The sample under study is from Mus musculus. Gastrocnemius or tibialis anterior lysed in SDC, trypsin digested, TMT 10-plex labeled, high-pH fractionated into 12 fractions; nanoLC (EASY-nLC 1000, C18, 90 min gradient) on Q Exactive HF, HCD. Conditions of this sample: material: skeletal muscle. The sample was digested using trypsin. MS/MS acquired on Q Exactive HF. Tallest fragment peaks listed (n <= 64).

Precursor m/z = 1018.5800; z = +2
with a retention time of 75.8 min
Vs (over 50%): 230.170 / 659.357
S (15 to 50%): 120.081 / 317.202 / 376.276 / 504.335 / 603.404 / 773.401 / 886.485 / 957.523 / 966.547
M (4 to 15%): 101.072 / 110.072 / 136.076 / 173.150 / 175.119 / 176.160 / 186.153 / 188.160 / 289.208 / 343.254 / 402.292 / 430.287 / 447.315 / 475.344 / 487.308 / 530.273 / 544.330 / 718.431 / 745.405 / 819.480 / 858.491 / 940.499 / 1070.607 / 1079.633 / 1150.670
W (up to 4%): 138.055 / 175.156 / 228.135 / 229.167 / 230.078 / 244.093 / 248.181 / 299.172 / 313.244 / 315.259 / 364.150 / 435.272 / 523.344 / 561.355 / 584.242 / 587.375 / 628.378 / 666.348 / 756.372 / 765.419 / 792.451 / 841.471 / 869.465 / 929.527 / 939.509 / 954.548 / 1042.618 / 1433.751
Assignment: [TMT6plex]-SINDNIAIFTDVQK[TMT6plex]
Reliability: 99%
PTMs: a TMT 6/10/11-plex tag on the N-terminus and a TMT 6/10/11-plex tag on K14; Formula: C85[13C]8H152N20[15N]2O28; Calculated mass: 2035.1356 Da; Share of listed intensity explained: 83%; Protein match: Cytoskeleton-associated protein 4 (Ckap4, Q8BMK4); Location: 226-239; Taxon: Mus musculus; Observed mass: 2035.145 Da
Marked peaks: 101.07 imm(Q), 120.08 imm(F), 228.14 int IN, 230.08 int ND, 230.17 tag ion, 289.21 a(1), 299.17 int NIA, 317.20 b(1), 364.15 int FTD, 376.28 y(1), 402.29 a(2), 430.29 b(2), 487.31 y(2)-NH3, 504.34 y(2), 544.33 b(3), 603.40 y(3), 659.36 b(4), 718.43 y(4), 745.41 a(5), 756.37 b(5)-NH3, 773.40 b(5), 819.48 y(5), 858.49 a(6), 869.47 b(6)-NH3, 886.49 b(6), 929.53 a(7), 939.51 b(7)-H2O, 940.50 b(7)-NH3, 957.52 b(7), 966.55 y(6), 1042.62 a(8), 1070.61 b(8), 1079.63 y(7), 1150.67 y(8), 1433.75 b(11)